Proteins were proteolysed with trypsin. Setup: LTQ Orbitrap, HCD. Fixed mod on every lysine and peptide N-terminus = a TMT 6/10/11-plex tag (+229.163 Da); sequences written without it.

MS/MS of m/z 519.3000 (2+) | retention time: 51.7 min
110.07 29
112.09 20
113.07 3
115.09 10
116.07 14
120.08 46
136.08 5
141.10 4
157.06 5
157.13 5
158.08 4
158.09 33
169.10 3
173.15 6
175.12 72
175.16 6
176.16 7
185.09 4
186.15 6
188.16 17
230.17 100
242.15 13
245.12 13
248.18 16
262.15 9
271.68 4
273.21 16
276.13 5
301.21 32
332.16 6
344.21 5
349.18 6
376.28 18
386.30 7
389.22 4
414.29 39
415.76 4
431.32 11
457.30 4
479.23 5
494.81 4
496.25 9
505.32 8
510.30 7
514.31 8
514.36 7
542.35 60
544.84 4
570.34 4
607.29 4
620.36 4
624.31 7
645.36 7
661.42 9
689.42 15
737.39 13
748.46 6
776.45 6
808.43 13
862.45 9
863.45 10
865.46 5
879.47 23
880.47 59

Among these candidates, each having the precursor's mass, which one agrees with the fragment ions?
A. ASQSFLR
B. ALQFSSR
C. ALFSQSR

Chosen: B (ALQFSSR).

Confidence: high, 99%
Explained peaks:
175.12 → y1
262.15 → y2
349.18 → y3
496.25 → y4
624.31 → y5
737.39 → y6
301.21 → b1
414.29 → b2
542.35 → b3
689.42 → b4
776.45 → b5
158.09 → y1-NH3
245.12 → y2-NH3
332.16 → y3-NH3
479.23 → y4-NH3
607.29 → y5-NH3
273.21 → a1
386.30 → a2
514.36 → a3
661.42 → a4
748.46 → a5
510.30 → p-H2O 2+
242.15 → internal LQ
276.13 → internal QF
389.22 → internal LQF
112.09 → R-NH3 immonium
120.08 → F immonium
230.17 → intact tag